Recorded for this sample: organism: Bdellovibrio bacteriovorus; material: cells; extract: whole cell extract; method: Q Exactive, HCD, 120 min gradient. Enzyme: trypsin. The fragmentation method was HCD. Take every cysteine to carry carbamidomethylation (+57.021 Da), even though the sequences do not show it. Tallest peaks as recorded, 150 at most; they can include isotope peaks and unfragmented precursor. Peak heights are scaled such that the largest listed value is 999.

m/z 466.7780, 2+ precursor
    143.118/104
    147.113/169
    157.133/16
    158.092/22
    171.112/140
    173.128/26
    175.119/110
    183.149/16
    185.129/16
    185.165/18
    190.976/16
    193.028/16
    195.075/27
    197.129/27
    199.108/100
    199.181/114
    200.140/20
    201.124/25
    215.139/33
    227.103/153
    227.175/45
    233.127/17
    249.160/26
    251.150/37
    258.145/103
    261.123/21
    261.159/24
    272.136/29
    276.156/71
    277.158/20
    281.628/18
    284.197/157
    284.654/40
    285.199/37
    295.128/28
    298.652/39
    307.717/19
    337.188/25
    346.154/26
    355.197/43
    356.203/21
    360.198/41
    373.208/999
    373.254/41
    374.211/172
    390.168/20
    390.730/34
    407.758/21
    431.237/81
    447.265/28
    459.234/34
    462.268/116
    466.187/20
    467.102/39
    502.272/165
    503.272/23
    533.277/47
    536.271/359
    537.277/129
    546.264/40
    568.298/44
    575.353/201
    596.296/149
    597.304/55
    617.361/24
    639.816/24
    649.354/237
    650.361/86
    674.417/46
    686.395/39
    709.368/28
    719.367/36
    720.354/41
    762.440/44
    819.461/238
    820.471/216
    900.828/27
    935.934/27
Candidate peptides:
* LGILYPEK (0.99)
Elemental formula: C45H73N9O12
Intensity explained: 64%
Backbone bonds with an ion: 7 of 7
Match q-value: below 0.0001
Stretches of unproven order: none
Fragment matches: 143.118 a2; 147.113 y1; 171.112 b2; 199.108 int. PE-CO; 199.181 int. IL-CO; 227.103 int. PE; 227.175 int. IL; 233.127 int. YP-CO; 258.145 y2-H2O; 261.123 int. YP; 276.156 y2; 277.158 y2 13C; 284.197 b3; 285.199 b3 13C; 355.197 y3-H2O; 356.203 y3-H2O 13C; 373.208 y3; 374.211 y3 13C; 390.168 int. YPE; 536.271 y4; 537.277 y4 13C; 649.354 y5; 650.361 y5 13C; 762.440 y6; 819.461 y7; 820.471 y7 13C